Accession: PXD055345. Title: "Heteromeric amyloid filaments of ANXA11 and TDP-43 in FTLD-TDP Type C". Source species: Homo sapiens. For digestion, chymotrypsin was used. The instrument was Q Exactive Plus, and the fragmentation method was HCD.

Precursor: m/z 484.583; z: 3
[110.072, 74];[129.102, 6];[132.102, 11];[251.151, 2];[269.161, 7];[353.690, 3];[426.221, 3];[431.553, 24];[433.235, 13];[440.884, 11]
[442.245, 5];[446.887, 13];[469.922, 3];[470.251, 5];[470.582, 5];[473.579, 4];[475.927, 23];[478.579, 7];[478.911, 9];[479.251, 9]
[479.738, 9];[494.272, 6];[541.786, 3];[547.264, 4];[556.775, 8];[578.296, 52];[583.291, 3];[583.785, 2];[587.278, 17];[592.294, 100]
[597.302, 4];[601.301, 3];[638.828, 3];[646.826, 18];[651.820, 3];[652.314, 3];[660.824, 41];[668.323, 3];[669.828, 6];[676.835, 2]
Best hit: VSREDSQRPGAHL (99%)
Modified residues: none
Calculated mass: 1450.7277 Da
Share of listed intensity explained: 61%
Cleavages seen: 6 of 12
Measured neutral mass: 1450.727 Da
Specificity: one end was not made by the enzyme
Peak assignments:
[110.072, 74] (imm(H));[129.102, 6] (unknown);[132.102, 11] (y1);[251.151, 2] (y2-18);[269.161, 7] (y2);[353.690, 3] (unknown);[426.221, 3] (unknown);[431.553, 24] (unknown);[433.235, 13] (y8^2);[440.884, 11] (unknown)
[442.245, 5] (unknown);[446.887, 13] (unknown);[469.922, 3] (unknown);[470.251, 5] (unknown);[470.582, 5] (unknown);[473.579, 4] (unknown);[475.927, 23] (unknown);[478.579, 7] (precursor-18^3);[478.911, 9] (precursor-17^3);[479.251, 9] (unknown)
[479.738, 9] (b8^2);[494.272, 6] (y5);[541.786, 3] (unknown);[547.264, 4] (unknown);[556.775, 8] (b10^2);[578.296, 52] (unknown);[583.291, 3] (b11-18^2);[583.785, 2] (b11-17^2);[587.278, 17] (b5);[592.294, 100] (b11^2)
[597.302, 4] (unknown);[601.301, 3] (unknown);[638.828, 3] (unknown);[646.826, 18] (unknown);[651.820, 3] (b12-18^2);[652.314, 3] (b12-17^2);[660.824, 41] (b12^2);[668.323, 3] (y12-17^2);[669.828, 6] (unknown);[676.835, 2] (y12^2)